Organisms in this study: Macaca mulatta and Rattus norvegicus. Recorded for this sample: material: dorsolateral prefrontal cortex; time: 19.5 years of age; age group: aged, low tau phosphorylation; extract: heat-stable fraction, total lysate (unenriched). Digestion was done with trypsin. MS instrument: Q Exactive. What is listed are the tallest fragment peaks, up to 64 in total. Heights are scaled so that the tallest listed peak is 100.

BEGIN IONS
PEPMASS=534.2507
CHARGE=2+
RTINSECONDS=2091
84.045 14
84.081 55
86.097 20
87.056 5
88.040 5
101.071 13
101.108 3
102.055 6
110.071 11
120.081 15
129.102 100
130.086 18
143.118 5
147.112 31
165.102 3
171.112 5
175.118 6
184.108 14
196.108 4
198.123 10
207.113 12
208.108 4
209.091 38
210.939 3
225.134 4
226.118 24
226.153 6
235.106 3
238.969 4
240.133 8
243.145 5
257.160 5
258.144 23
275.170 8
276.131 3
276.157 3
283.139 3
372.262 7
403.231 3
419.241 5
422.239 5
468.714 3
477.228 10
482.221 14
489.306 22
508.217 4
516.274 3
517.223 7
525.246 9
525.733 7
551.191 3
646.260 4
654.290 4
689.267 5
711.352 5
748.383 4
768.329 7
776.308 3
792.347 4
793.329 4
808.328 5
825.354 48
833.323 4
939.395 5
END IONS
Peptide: NKGNECFQK
Confidence: 99%
Modifications: none | Monoisotopic mass: 1066.4866 Da | Precursor mass error: +0.3 ppm | Share of listed intensity explained: 63% | Cleavages seen: 8 of 8 | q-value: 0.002 | Observed mass: 1066.487 Da
Explained peaks: [(84.045, "immonium E-H2O"), (84.081, "immonium K-NH3"), (87.056, "a1"), (101.071, "immonium Q"), (101.108, "immonium K"), (102.055, "immonium E"), (120.081, "immonium F"), (129.102, "y1-H2O"), (130.086, "y1-NH3"), (147.112, "y1"), (225.134, "b2-H2O"), (226.118, "b2-NH3"), (243.145, "b2"), (257.160, "y2-H2O"), (258.144, "y2-NH3"), (275.170, "y2"), (283.139, "b3-NH3"), (422.239, "y3"), (468.714, "y8-NH3^2"), (477.228, "y8^2"), (508.217, "y4-NH3"), (525.246, "y4"), (525.733, "p-NH3^2"), (646.260, "b6"), (654.290, "y5"), (768.329, "y6"), (776.308, "b7-NH3"), (793.329, "b7"), (808.328, "y7-NH3"), (825.354, "y7")]